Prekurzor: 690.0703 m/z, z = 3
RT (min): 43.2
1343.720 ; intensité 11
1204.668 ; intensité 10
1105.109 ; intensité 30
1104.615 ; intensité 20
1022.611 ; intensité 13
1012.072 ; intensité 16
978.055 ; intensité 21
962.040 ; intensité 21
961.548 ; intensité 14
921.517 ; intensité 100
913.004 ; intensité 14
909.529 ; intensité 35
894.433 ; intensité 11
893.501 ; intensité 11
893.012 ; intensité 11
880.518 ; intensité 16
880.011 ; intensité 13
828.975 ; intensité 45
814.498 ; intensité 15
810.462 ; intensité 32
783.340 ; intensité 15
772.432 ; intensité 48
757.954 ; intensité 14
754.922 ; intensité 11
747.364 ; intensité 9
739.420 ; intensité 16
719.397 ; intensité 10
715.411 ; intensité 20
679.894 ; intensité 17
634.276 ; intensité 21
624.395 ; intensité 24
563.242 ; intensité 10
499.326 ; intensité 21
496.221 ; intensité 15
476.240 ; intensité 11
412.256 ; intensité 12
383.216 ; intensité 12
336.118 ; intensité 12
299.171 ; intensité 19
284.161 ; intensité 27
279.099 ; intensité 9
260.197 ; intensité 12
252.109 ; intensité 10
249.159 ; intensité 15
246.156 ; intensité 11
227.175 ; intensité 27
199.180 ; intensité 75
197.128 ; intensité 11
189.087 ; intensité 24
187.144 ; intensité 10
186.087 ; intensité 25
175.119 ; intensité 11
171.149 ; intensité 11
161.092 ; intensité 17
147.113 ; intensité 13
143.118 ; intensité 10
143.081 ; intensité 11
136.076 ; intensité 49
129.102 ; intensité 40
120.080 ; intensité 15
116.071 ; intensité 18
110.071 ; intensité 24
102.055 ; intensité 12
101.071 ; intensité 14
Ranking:
1. ILGQLNAGDLFRGLTPAALK (almost certain, 99%)
Modified residues: none; Chemical formula: C94H158N26O26; Calculated monoisotopic mass: 2067.1841 Da; Share of listed intensity explained: 42%; Bonds covered: 10 of 19; Neutral mass: 2067.189 Da
Identified fragments: y18^2 at 921.517, a2 at 199.180, y15^2 at 772.432, y16^2 at 828.975, y1-H2O at 129.102, b2 at 227.175, y5 at 499.326, y19^2 at 978.055, y14^2 at 715.411, internal LGQ at 299.171, y13^2 at 679.894, imm F at 120.080, imm Q at 101.071, b19^2 at 961.548, y18-NH3^2 at 913.004, y1 at 147.113, y2 at 260.197, b4 at 412.256, y17^2 at 893.012
Probably co-isolated: KIPLKEQGSVEDIAALTAFLASDDAR, 4+, precursor 690.37. Ions: y1 at 175.119, y2 at 246.156, y5 at 563.242, y6 at 634.276, y7 at 747.364, y8 at 894.433

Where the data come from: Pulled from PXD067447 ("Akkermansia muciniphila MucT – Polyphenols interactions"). Sampled organism(s): Akkermansia muciniphila ATCC BAA-835. Sample details: strain: MucT (ATCC BAA-835); material: cells; medium: basal medium; treatment: vehicle control; time: 12 h. Protease for the digest: trypsin. The instrument was Orbitrap Exploris 480, and the fragmentation method was HCD.